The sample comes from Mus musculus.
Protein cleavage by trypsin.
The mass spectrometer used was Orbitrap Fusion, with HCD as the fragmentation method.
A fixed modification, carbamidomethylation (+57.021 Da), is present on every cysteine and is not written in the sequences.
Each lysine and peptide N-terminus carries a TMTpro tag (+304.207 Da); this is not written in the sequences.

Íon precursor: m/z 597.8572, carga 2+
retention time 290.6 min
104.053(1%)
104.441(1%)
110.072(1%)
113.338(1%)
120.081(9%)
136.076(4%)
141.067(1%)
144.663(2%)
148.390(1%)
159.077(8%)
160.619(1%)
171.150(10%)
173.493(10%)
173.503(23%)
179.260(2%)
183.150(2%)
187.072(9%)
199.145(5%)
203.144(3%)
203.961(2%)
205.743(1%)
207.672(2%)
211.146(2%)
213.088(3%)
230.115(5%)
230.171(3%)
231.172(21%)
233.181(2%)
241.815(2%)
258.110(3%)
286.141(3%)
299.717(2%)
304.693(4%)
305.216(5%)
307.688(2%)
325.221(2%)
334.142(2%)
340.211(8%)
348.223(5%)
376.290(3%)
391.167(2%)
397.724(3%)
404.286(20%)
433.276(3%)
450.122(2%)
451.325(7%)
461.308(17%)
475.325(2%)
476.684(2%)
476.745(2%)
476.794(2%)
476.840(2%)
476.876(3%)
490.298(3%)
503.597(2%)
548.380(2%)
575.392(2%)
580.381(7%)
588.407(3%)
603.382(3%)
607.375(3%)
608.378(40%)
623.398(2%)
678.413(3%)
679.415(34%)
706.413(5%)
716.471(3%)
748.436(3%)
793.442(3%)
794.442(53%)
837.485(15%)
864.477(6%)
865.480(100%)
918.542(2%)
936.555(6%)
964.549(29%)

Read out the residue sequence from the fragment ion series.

Precursor m/z 597.8572, charge 2+, neutral mass 1193.700 Da.

The b ladder begins at 1.007 (a proton) and is read from the N-terminus:
b1 404.286: +403.279 = V with the terminal +304.21
b2 461.308: +57.022 = G
b3 608.378: +147.070 = F
b4 679.415: +71.037 = A
b5 794.442: +115.027 = tentatively D
b6 865.480: +71.038 = A
b7 964.549: +99.069 = V
From: last b ion; to: whole peptide (MH+ - H2O); difference: 212.15 = perhaps L/I + V (order unknown)

Putting the steps together: VGFA<gap 115.027>AV<gap 212.15>. This is not a full sequence.

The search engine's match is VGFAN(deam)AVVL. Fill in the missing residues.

115.027 Da is N(deam), whose residues add up to 115.027.
212.15 Da is VL, whose residues add up to 212.152.
The whole peptide comes to 1193.698 Da, against 1193.700 measured.

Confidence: 99%
Peak annotations: 120.081 imm F, 159.077 int. AN(deam)-CO, 171.150 int. VV-CO, 187.072 int. AN(deam), 199.145 int. VV, 231.172 y2, 258.110 int. AN(deam)A, 286.141 int. N(deam)AV, 305.216 cleaved tag, 334.142 int. FAN(deam), 376.290 a1, 391.167 int. GFAN(deam), 404.286 b1, 461.308 b2, 580.381 a3, 608.378 b3, 679.415 b4, 794.442 b5, 837.485 a6, 865.480 b6, 936.555 a7, 964.549 b7